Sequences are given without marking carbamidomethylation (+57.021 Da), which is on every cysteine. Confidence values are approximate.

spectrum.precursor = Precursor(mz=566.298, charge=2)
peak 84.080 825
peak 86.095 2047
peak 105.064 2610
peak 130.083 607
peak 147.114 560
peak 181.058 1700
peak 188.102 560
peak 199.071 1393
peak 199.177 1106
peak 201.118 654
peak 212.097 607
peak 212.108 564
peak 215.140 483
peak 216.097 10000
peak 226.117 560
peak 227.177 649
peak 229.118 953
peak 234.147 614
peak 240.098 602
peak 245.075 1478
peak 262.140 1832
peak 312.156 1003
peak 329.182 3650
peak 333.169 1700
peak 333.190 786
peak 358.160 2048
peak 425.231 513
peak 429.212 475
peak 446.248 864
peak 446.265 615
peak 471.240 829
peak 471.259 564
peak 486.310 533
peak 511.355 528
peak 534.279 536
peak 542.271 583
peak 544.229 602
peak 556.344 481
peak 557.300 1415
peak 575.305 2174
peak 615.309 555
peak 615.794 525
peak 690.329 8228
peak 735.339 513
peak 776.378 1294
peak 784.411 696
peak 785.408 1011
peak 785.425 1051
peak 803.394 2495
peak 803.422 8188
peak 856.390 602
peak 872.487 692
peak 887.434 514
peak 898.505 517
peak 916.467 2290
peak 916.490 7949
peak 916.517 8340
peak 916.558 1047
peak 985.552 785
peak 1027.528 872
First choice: SQLIDELADK
Match probability: 99%
Close rivals: -
Elemental formula: C48H82N12O19
Calculated monoisotopic mass: 1130.5819 Da
Matched intensity: 59%
Bonds covered: 7 of 9
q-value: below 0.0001
Measured neutral mass: 1130.581 Da
Stretches of unproven order: S1-Q2, L7-A8
Annotation: {"84.080": "immonium K-NH3", "86.095": "immonium L/I", "147.114": "y1", "188.102": "a2", "199.071": "b2-NH3", "216.097": "b2", "227.177": "internal LI", "229.118": "internal ID", "245.075": "internal DE", "262.140": "y2", "312.156": "b3-NH3", "329.182": "b3", "358.160": "internal IDE", "425.231": "b4-NH3", "446.265": "y4", "557.300": "b5", "575.305": "y5", "690.329": "y6", "785.408": "y7-H2O", "803.422": "y7", "898.505": "y8-H2O", "916.490": "y8", "1027.528": "y9-NH3"}

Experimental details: Material from Homo sapiens was analysed. The sample: material: induced pluripotent stem cells; strain: 32R1-P32. Enzymatic digestion was performed using trypsin. Measured on TripleTOF 5600.